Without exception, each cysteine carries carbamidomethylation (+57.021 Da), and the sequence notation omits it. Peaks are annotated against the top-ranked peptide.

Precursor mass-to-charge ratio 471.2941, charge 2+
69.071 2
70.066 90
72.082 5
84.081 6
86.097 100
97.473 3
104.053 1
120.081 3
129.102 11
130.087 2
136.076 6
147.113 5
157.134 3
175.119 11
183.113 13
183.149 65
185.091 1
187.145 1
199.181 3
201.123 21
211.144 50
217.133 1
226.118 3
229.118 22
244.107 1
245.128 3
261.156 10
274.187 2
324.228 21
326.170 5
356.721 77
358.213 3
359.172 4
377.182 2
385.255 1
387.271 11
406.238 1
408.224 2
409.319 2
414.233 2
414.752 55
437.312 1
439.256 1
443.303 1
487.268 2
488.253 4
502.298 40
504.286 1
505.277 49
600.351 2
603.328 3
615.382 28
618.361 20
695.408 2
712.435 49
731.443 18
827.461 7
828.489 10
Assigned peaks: Imm-P at 70.066; Imm-K-17 at 84.081; Imm-L/I at 86.097; Imm-F at 120.081; y1-18 at 129.102; y1-17 at 130.087; y1 at 147.113; a2 at 183.149; b2 at 211.144; int. PF-28 at 217.133; int. PF at 245.128; y2 at 261.156; b3 at 324.228; int. LPF at 358.213; int. PFN at 359.172; y7-17^2+ at 406.238; y3 at 408.224; a4 at 409.319; y7^2+ at 414.752; b4 at 437.312; y4-18 at 487.268; y4-17 at 488.253; y4 at 505.277; y5 at 618.361; y6 at 731.443
First choice: LPLLPFNK
Assignment confidence: 99%
Modified residues: none
Molecular formula: C47H76N10O10
Calculated mass: 940.5746 Da
Share of listed intensity explained: 61%
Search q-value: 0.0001
Measured neutral mass: 940.574 Da
Residues the ladder does not order: none
Apparently also in the isolation window: LDPILVDR (2+), giving y1 at 175.119; b2 at 229.118; b3 at 326.170; b4 at 439.256; y4 at 502.298; y5 at 615.382; y6 at 712.435; y7 at 827.461

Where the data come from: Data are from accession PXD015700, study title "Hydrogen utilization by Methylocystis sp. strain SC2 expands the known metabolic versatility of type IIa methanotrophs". The sample originates from Methylocystis hydrogenophila. Recorded for this sample: strain: SC2; material: cells. Digestion enzyme: trypsin. Recorded on Q Exactive.